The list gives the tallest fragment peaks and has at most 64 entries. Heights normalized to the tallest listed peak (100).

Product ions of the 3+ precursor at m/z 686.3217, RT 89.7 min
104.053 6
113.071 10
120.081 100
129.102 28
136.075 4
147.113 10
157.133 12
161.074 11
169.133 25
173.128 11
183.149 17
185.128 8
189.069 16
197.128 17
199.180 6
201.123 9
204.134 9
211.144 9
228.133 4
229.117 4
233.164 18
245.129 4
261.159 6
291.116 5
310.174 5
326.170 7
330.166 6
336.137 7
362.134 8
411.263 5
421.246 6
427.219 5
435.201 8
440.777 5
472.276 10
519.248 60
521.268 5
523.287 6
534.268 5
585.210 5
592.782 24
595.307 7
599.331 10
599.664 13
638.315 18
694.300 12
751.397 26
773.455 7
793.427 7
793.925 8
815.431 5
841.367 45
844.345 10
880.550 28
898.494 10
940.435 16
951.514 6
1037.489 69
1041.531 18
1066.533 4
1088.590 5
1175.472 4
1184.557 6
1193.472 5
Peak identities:
m/z 104.05: Imm-M
m/z 120.08: Imm-F
m/z 129.10: y1-H2O
m/z 136.08: Imm-Y
m/z 147.11: y1
m/z 310.17: y2
m/z 523.29: y5
m/z 585.21: internal PDADAD
m/z 638.32: y6
m/z 751.40: y7
m/z 844.35: b8
m/z 951.51: y9
m/z 1066.53: y10
m/z 1175.47: b11-H2O
m/z 1193.47: b11
Plausible peptides: {"MKPDADADFDSLLDAAAYK": "99%"}
Calculated monoisotopic mass: 2055.9459 Da; Intensity explained: 28%; Cleavages seen: 9 of 18; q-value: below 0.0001; Protein: Glycine cleavage system H protein (gcvH, A0A139L1T6); Residues whose order the peaks leave open: M1-D8
Probable second peptide in the scan: GMFPVFC(+57.02)VC(+57.02)AGK [z=2] - b2 189.07, y2 204.13, b3 336.14, y4 435.20, y5 534.27, y6 694.30, y7 841.37, y8 940.44, y9 1037.49, y10 1184.56

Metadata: Proteins were subjected to digestion with trypsin. MS/MS on Orbitrap Exploris 480, fragmentation by HCD.